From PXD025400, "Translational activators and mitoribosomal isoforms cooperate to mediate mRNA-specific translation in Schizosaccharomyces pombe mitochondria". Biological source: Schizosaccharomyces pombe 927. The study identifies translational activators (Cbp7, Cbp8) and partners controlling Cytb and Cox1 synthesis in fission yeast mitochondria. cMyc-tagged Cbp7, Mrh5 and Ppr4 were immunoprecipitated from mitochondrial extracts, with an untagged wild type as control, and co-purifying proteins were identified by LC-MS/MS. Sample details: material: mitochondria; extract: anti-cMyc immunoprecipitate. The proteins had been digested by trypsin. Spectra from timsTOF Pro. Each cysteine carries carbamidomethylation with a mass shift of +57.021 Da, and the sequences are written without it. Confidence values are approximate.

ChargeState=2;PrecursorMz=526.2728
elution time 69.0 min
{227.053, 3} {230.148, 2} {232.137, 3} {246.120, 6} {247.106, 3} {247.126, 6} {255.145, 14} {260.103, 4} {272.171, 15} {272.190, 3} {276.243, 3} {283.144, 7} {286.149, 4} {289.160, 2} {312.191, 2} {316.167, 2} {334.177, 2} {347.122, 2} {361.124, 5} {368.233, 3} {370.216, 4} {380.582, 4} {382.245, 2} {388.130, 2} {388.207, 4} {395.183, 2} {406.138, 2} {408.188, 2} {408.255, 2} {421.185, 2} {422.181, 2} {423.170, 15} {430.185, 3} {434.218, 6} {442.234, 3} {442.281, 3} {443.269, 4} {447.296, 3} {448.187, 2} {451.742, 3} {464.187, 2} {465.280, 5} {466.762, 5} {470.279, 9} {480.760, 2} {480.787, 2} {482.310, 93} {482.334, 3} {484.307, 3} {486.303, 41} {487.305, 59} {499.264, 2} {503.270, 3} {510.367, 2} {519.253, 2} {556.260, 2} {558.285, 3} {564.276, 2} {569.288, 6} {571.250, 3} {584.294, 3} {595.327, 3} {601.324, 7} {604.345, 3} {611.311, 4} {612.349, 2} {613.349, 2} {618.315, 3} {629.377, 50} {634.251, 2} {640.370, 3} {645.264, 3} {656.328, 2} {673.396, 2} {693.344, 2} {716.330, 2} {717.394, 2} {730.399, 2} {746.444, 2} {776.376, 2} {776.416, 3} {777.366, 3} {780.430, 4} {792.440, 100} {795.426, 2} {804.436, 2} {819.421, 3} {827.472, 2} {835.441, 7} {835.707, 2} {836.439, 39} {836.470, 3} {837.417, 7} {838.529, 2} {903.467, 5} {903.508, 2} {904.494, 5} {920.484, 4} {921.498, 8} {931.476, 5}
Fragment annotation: y2 272.171, y4 482.310, y5 629.377, y6 792.440, y7 920.484, b2 260.103, b3 423.170, y2-NH3 255.145, y3-NH3 368.233, y4-NH3 465.280, y5-NH3 612.349, y6-NH3 2+ 388.207, y7-NH3 903.467, b3-NH3 406.138, int YFP 408.188
Call: MQYFPIPR
Match probability: 0.99
Competing matches: -
Formula: C50H74N12O11S; Error: -1.0 ppm; Explained intensity: 44%; Protein match: Putative cell signaling protein (SPAC32A11.02c, Q10327); Residues: 431-438; Organism: Schizosaccharomyces pombe; Precursor neutral mass: 1050.531 Da